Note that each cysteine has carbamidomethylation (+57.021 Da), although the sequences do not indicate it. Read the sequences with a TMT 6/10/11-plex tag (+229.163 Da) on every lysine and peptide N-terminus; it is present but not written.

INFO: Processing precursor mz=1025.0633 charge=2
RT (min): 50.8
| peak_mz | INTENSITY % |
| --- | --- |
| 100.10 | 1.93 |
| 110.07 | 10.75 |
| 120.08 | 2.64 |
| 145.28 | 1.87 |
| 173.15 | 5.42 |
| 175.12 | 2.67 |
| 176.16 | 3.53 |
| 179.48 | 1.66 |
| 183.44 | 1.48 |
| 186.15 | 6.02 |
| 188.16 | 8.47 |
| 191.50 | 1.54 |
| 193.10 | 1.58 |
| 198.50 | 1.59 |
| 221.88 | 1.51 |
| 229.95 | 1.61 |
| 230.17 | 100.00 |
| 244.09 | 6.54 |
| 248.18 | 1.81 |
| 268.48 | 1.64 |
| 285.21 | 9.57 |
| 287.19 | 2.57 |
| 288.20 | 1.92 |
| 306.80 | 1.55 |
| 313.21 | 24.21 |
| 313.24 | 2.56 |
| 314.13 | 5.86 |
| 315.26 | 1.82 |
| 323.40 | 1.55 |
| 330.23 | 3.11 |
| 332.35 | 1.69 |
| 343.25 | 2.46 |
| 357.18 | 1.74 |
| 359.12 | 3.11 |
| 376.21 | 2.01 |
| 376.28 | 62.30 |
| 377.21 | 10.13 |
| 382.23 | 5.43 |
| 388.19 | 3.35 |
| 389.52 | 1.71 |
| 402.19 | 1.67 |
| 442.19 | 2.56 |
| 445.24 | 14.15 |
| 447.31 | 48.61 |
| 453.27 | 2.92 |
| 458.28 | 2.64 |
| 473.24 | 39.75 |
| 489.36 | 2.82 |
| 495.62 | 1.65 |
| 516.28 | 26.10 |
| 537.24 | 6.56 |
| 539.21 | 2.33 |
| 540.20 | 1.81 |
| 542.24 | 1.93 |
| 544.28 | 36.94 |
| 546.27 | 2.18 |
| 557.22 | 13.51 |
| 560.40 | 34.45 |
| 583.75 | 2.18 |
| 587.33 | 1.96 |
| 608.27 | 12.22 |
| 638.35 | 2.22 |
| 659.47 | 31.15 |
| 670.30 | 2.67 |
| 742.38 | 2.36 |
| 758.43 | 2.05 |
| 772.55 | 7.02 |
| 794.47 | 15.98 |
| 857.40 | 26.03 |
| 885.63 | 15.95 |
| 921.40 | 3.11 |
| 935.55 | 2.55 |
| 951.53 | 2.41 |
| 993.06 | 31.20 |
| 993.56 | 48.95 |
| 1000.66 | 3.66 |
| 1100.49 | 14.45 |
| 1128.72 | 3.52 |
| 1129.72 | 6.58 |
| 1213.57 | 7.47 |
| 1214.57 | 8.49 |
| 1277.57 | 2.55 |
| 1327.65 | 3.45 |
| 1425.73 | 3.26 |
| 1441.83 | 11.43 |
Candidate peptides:
1) M[+15.9949]CAPTDQDLIVLAK (0.99)
Calculated mass: 2048.1052 Da | Precursor error: +3.3 ppm | Bonds covered: 11 of 13 | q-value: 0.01 | Species: Mus musculus | Peptide ends: one end was not made by the enzyme | Order not shown by the fragments: P4-D6
Interpreted peaks: {"230.17": "cleaved tag", "314.13": "int. PTD", "357.18": "int. QDL", "359.12": "int. DQD", "376.28": "y1", "377.21": "b1", "442.19": "int. PTDQ", "447.31": "y2", "473.24": "b2-64", "537.24": "b2", "544.28": "b3-64", "557.22": "int. PTDQD", "560.40": "y3", "608.27": "b3", "659.47": "y4", "670.30": "int. PTDQDL", "742.38": "b5-64", "772.55": "y5", "857.40": "b6-64", "885.63": "y6", "921.40": "b6", "993.06": "precursor-64(2+)", "993.56": "precursor-64(2+) iso1", "1000.66": "y7", "1100.49": "b8-64", "1128.72": "y8", "1213.57": "b9-64", "1214.57": "b9-64 iso1", "1277.57": "b9", "1425.73": "b11-64", "1441.83": "y11"}

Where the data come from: The material is from Mus musculus. Conditions of this sample: strain: C57BL/6 background; material: tibialis anterior muscle; health: mixed: healthy and Duchenne muscular dystrophy models; time: 80 weeks of age; multiplexed genotypes: wild type, mdx, mdx52 (3 mice each); fraction: IEF fraction 28. The peptides result from digestion with trypsin. Peptides were fragmented with HCD and the spectra were recorded on Q Exactive.